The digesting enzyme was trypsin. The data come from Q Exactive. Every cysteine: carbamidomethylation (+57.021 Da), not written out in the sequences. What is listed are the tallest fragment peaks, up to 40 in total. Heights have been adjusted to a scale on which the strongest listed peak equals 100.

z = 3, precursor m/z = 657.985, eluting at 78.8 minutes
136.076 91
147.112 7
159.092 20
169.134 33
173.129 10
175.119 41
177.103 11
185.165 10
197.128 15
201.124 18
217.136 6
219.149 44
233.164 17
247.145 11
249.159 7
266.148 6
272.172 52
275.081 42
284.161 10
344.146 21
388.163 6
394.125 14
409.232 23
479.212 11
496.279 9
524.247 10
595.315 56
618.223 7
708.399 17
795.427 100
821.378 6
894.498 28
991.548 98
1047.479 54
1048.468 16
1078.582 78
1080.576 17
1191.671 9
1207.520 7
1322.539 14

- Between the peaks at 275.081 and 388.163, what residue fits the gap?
  Spacing 113.082 -> leucine or isoleucine (L/I), residue mass 113.084.

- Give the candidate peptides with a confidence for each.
  NCLDDYISPVSIWHPR
Est. probability: 99%
Other candidates: none

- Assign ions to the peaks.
  - y6, 795.427
- y8, 991.548
- Imm-Y, 136.076
- y9, 1078.582
- y4, 595.315
- y2, 272.172
- b2, 275.081
- y1, 175.119
- internal-PV-CO, 169.134
- y7, 894.498
- y3, 409.232
- internal-LDD, 344.146
- Imm-W, 159.092
- internal-IS, 201.124
- y5, 708.399
- internal-PV, 197.128
- internal-DDY, 394.125
- internal-DYIS, 479.212
- internal-SPV, 284.161
- internal-IS-CO, 173.129
- y10, 1191.671
- y8^2+, 496.279
- b5, 618.223
- b3, 388.163